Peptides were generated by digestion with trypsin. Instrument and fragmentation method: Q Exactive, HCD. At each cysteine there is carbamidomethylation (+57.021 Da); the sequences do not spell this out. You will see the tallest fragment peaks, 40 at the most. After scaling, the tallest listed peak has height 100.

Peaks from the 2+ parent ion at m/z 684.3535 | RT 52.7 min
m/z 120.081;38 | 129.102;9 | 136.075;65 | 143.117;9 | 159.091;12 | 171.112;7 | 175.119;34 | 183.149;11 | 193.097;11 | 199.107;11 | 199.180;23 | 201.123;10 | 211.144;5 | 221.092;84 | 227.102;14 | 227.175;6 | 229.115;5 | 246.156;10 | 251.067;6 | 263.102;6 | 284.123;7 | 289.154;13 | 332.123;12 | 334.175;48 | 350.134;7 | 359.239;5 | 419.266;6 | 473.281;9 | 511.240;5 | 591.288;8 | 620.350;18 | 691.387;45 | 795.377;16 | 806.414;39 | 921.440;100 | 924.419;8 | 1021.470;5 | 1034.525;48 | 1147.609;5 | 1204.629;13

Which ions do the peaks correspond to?
175.119 y1 +R; 246.156 y2 +A; 359.239 y3 +L; 473.281 y4 +N; 620.350 y5 +F; 691.387 y6 +A; 806.414 y7 +D; 921.440 y8 +D; 1034.525 y9 +I; 1147.609 y10 +L; 1204.629 y11 +G; 221.092 b2 +YG; 334.175 b3 +L; 193.097 a2; 143.117 internal-GL-CO; 171.112 internal-GL; 199.180 internal-LI-CO; 227.175 internal-LI; 120.081 immonium F; 136.075 immonium Y

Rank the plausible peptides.
1) YGLIDDAFNLAR	99%

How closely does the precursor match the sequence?
Referenced to the computed m/z of 684.3513, the error is +3.2 ppm.

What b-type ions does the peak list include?
b2 and b3.

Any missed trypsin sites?
No missed sites.

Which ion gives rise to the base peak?
The ion y8 gives the peak at m/z 921.440; it corresponds to the last 8 residues (DDAFNLAR), charge 1+.